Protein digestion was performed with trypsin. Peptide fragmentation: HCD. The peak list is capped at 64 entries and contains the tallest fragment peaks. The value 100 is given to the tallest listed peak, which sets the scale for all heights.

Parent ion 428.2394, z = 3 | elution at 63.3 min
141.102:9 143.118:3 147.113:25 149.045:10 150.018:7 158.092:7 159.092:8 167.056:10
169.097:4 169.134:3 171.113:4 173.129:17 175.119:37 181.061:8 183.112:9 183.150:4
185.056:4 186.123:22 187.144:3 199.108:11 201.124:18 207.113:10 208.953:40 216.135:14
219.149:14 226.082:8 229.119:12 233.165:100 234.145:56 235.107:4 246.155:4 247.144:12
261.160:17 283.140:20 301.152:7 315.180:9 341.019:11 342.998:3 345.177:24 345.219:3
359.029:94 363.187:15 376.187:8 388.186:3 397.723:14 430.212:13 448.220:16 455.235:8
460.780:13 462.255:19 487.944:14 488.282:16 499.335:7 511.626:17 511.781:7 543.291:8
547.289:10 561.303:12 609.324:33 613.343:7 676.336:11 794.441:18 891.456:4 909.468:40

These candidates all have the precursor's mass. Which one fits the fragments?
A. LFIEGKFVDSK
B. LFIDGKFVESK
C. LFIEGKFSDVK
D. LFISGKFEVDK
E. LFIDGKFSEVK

B fits best. Looking at matched b and y ions, we get 6 for A, 11 for B, 5 for C, 5 for D and 9 for E.

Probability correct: 0.99
Marked peaks: y1 (147.113), y2 (234.145), y3 (363.187), y4 (462.255), y5 (609.324), y7 (794.441), y7++ (397.723), y8 (909.468), y8++ (455.235), y9++ (511.781), b2 (261.160), y2-H2O (216.135), y3-H2O (345.177), y8-H2O (891.456), a2 (233.165), int DGK (301.152), int FID (376.187), int DGKF (448.220)